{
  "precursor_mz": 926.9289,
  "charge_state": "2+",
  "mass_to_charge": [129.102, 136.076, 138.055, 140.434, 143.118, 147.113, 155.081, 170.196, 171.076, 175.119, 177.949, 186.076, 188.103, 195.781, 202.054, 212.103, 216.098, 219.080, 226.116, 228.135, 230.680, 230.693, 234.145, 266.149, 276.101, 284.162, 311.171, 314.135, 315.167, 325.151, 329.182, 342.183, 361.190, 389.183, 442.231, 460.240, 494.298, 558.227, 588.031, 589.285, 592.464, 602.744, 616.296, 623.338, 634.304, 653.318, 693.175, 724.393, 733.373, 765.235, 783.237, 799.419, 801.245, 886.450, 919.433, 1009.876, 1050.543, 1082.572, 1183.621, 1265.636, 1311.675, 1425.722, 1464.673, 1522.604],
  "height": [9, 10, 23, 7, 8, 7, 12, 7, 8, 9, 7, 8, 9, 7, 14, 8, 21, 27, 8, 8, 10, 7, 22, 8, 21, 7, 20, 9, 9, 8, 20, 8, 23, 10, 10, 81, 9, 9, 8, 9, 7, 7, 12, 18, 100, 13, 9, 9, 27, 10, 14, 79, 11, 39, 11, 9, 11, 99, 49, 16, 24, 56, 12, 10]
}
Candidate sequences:
  AM[Oxidation]GIETSDIADVPSDTSK, probability 90%
Modified residues: oxidation on M2 | Chemical formula: C75H125N19O33S | Precursor error: +1.3 ppm | Share of listed intensity explained: 27% | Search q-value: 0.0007 | Precursor neutral mass: 1851.843 Da | Order not shown by the fragments: A1-M2, E5-I9, A10-D11, P13-T16
Identified fragments: 129.102 y(1)-H2O; 147.113 y(1); 155.081 b(2)-CH4SO; 212.103 b(3)-CH4SO; 219.080 b(2); 234.145 y(2); 266.149 VPS-H2O internal; 276.101 b(3); 284.162 VPS internal; 361.190 a(4); 389.183 b(4); 616.296 y(6)-H2O; 634.304 y(6); 733.373 y(7); 919.433 y(9); 1464.673 y(14)

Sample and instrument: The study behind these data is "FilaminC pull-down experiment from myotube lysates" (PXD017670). The study covers Homo sapiens and Mus musculus. Recorded for this sample: strain: C2 myotubes; material: myotube lysate pull-down eluate (gel band). Proteins were digested with trypsin. Instrument = Q Exactive. Fragments with a clear isotope pattern were recalculated as singly charged ions.